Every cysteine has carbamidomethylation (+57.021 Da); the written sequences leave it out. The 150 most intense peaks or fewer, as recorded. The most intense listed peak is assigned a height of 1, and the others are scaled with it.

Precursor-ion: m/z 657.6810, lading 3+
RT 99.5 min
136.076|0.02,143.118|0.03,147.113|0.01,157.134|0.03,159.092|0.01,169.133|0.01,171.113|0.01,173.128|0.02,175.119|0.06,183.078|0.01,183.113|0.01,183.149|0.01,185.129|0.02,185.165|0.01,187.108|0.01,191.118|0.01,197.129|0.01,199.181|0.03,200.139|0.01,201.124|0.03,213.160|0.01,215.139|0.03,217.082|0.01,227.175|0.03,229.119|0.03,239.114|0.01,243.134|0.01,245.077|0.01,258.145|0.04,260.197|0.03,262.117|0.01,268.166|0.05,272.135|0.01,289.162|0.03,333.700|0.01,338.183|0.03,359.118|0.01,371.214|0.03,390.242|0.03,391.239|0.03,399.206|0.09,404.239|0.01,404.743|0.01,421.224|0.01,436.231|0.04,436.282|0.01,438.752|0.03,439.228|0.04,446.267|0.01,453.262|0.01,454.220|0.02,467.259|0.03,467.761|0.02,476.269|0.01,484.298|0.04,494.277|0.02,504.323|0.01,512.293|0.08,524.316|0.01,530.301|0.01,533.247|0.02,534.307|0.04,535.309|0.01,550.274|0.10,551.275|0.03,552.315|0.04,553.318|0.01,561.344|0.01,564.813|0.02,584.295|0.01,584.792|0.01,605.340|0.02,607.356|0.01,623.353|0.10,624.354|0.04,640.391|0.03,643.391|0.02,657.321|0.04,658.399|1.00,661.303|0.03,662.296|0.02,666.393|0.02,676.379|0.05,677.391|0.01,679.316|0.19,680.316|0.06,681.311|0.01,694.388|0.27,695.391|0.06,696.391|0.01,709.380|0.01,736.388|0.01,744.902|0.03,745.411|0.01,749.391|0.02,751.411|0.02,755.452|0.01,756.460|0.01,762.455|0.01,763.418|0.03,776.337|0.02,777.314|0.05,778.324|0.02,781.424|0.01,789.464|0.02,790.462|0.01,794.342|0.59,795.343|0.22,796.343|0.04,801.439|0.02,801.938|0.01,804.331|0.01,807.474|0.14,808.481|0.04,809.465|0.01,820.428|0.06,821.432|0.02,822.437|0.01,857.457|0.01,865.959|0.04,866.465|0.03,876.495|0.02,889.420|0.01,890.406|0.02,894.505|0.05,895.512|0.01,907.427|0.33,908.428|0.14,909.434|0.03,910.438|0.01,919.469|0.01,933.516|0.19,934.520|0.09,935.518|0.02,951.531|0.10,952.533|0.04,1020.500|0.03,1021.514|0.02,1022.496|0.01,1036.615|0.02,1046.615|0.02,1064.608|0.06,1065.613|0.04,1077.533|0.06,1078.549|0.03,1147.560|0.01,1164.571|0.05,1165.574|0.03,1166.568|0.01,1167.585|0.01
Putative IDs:
1. SLHTLAALSGLIDENFNR [99%]
Molecular formula: C86H139N25O28
Monoisotopic mass: 1970.0221 Da
Precursor error: -0.5 ppm
Share of listed intensity explained: 66%
Bonds covered: 16 of 17
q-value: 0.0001
Residues the ladder does not order: S1-L2
Peak identities: 794.342 [y6], 907.427 [y7], 694.388 [b7], 795.343 [y6 isotope], 933.516 [b10-H2O], 679.316 [y5], 908.428 [y7 isotope], 807.474 [b8], 550.274 [y4], 623.353 [b6], 951.531 [b10], 934.520 [b10-H2O isotope], 680.316 [y5 isotope], 695.391 [b7 isotope], 1077.533 [y9], 175.119 [y1], 1064.608 [b11], 676.379 [b7-H2O], 1164.571 [y10], 894.505 [b9], 777.314 [y6-NH3], 1065.613 [b11 isotope], 808.481 [b8 isotope], 436.231 [y3], 796.343 [y6 2nd isotope], 534.307 [b5-H2O], 552.315 [b5], 952.533 [b10 isotope], 624.354 [b6 isotope], 439.228 [b4], 258.145 [int LSG], 467.259 [b10-H2O++], 199.181 [int LI-CO], 215.139 [int TL], 289.162 [y2], 438.752 [b9-H2O++], 1165.574 [y10 isotope], 201.124 [b2], 338.183 [b3], 661.303 [y5-H2O], 909.434 [y7 2nd isotope], 551.275 [y4 isotope], 229.119 [int ID], 143.118 [int GL-CO], 227.175 [int LI], 157.134 [int LA-CO], 935.518 [b10-H2O 2nd isotope], 662.296 [y5-NH3], 876.495 [b9-H2O], 789.464 [b8-H2O], 605.340 [b6-H2O], 776.337 [y6-H2O], 778.324 [y6-NH3 isotope], 890.406 [y7-NH3], 454.220 [y7++], 173.128 [a2], 1036.615 [a11], 467.761 [b10-H2O++ isotope], 533.247 [y4-NH3], 666.393 [a7], 185.129 [int LA], 476.269 [b10++], 553.318 [b5 isotope], 183.113 [b2-H2O], 217.082 [int DE-CO], 171.113 [int GL], 404.239 [b8++], 272.135 [y2-NH3], 524.316 [a5], 696.391 [b7 2nd isotope], 535.309 [b5-H2O isotope], 245.077 [int DE], 790.462 [b8-H2O isotope], 239.114 [int HT], 404.743 [b8++ isotope], 359.118 [int DEN], 197.129 [int TL-H2O], 1166.568 [y10 2nd isotope], 895.512 [b9 isotope], 262.117 [int NF], 910.438 [y7 3rd isotope], 889.420 [y7-H2O], 421.224 [b4-H2O]

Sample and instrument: The sample under study is from Methylocystis hydrogenophila. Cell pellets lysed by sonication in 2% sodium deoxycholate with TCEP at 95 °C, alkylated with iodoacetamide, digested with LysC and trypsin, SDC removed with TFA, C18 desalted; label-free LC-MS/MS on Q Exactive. Conditions of this sample: strain: SC2; material: cells. The protease used was trypsin. Instrument used: Q Exactive.